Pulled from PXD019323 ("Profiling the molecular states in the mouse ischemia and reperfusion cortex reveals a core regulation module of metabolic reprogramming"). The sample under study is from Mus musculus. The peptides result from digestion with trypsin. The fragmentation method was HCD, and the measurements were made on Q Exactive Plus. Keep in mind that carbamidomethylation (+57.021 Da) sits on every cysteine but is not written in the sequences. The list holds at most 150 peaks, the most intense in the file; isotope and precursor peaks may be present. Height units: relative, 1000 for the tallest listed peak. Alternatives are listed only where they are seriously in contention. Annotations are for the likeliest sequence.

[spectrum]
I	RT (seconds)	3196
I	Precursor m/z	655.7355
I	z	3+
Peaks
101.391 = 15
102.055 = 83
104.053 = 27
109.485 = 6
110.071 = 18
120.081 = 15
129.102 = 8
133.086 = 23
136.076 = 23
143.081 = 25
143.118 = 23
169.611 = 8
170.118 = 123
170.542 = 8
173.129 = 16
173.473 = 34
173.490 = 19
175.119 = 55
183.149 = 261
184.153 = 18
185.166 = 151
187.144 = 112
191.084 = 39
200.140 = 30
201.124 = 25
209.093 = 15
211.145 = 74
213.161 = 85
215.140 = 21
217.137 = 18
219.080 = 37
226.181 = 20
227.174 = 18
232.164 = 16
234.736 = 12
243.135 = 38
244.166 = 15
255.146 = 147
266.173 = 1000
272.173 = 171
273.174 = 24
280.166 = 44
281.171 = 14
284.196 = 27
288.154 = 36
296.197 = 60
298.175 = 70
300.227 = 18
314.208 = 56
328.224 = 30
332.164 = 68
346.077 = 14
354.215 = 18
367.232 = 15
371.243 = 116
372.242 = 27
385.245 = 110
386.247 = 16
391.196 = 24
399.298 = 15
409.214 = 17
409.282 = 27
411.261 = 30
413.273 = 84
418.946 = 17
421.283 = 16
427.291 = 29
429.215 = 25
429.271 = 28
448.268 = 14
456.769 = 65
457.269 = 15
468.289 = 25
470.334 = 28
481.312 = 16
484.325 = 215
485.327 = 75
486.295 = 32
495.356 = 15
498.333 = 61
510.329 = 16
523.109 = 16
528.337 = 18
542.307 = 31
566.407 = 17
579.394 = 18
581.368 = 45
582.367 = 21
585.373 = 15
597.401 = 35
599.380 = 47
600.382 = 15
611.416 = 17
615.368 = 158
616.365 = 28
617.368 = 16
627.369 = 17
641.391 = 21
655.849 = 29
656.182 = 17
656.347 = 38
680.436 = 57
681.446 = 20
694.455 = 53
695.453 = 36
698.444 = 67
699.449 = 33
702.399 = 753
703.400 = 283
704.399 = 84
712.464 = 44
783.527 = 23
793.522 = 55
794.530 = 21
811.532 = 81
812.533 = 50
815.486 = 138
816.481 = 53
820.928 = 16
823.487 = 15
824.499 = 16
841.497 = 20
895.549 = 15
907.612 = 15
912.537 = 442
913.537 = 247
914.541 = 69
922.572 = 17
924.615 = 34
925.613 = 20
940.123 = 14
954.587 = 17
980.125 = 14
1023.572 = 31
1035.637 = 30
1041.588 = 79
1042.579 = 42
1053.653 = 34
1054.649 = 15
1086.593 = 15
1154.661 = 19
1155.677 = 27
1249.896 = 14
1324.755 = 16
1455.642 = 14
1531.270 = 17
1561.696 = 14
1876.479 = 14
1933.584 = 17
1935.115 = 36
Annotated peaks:
175.119  y1
272.173  y2
371.243  y3
484.325  y4
615.368  y5
702.399  y6
815.486  y7
912.537  y8
456.769  y8²⁺
1041.588  y9
1154.661  y10
1324.755  y12
213.161  b2
314.208  b3
427.291  b4
698.444  b6
811.532  b7
924.615  b8
1053.653  b9
255.146  y2-NH3
354.215  y3-NH3
1023.572  y9-H2O
296.197  b3-H2O
409.282  b4-H2O
680.436  b6-H2O
793.522  b7-H2O
1035.637  b9-H2O
185.166  a2
399.298  a4
173.129  int(VT-CO)
183.149  int(PI-CO)
187.144  int(TL-CO)
191.084  int(SM-CO)
201.124  int(VT)
211.145  int(PI)
215.140  int(TL)
219.080  int(SM)
227.174  int(LI)
243.135  int(IE)
280.166  int(PIS-H2O)
284.196  int(GLI)
298.175  int(PIS)
300.227  int(LK[hydroxyisobutyryl]-CO)
328.224  int(LK[hydroxyisobutyryl])
332.164  int(ISM)
385.245  int(LK[hydroxyisobutyryl]G)
411.261  int(TLK[hydroxyisobutyryl]-H2O)
429.215  int(PISM)
429.271  int(TLK[hydroxyisobutyryl])
486.295  int(TLK[hydroxyisobutyryl]G)
498.333  int(LK[hydroxyisobutyryl]GL)
528.337  int(VTLK[hydroxyisobutyryl])
102.055  Imm-E
104.053  Imm-M
184.153  int(PI-CO)+i
273.174  y2+i
281.171  int(PIS-H2O)+i
386.247  int(LK[hydroxyisobutyryl]G)+i
457.269  y8²⁺+i
485.327  y4+i
699.449  b6+i
703.400  y6+i
704.399  y6+2i
794.530  b7-H2O+i
812.533  b7+i
913.537  y8+i
914.541  y8+2i
925.613  b8+i
1054.649  b9+i
Rank 1: LVTLK[hydroxyisobutyryl]GLIEPISMIVPR (high, 90%)
PTMs: hydroxyisobutyrylation on K5
Chemical formula: C91H161N21O24S
Explained intensity: 66%
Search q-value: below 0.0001
Protein: Coronin-2B (Coro2b, Q8BH44)
Residues: 343-359
Taxon: Mus musculus
Order not shown by the fragments: L1-V2